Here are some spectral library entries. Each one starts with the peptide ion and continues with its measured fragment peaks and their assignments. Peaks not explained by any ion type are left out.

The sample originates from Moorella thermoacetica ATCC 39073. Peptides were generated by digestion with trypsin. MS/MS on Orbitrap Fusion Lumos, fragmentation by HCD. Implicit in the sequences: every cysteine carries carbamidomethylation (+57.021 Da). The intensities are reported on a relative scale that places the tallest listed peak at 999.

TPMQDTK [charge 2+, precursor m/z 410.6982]
129.103 | 797 y1-H2O
130.087 | 300 y1-NH3
147.113 | 476 y1
171.113 | 298 a2
181.096 | 51 b2-H2O
199.108 | 139 b2
201.106 | 300 int(PM-CO)
229.100 | 197 int(PM)
230.150 | 176 y2-H2O
244.093 | 144 int(QD)
248.161 | 999 y2
260.107 | 117 int(MQ)
312.137 | 59 b3-H2O
357.157 | 136 int(PMQ)
360.173 | 300 y6²⁺
363.188 | 205 y3
375.134 | 215 int(MQD)
472.186 | 498 int(PMQD)
474.221 | 218 y4-NH3
476.180 | 52 int(MQDT)
491.247 | 227 y4
622.286 | 740 y5
719.340 | 205 y6
Conf.: very high

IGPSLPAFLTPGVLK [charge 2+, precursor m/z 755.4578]
120.081 | 272 immonium F
129.103 | 141 y1-H2O
130.087 | 61 y1-NH3
147.113 | 100 y1
224.103 | 135 int(GPS-H2O)
242.114 | 92 int(GPS)
254.150 | 86 int(PGV)
260.197 | 68 y2
316.167 | 69 int(PAF)
327.204 | 127 a4
337.188 | 231 b4-H2O
355.199 | 124 b4
429.256 | 57 y8-NH3²⁺
440.288 | 175 a5
450.273 | 120 b5-H2O
468.283 | 75 b5
513.341 | 532 y5
521.819 | 84 y10²⁺
530.299 | 88 int(PAFLT)
614.390 | 135 y6
727.483 | 63 y7
783.446 | 72 b8
874.546 | 105 y8
945.585 | 67 y9
1042.632 | 999 y10
Conf.: very high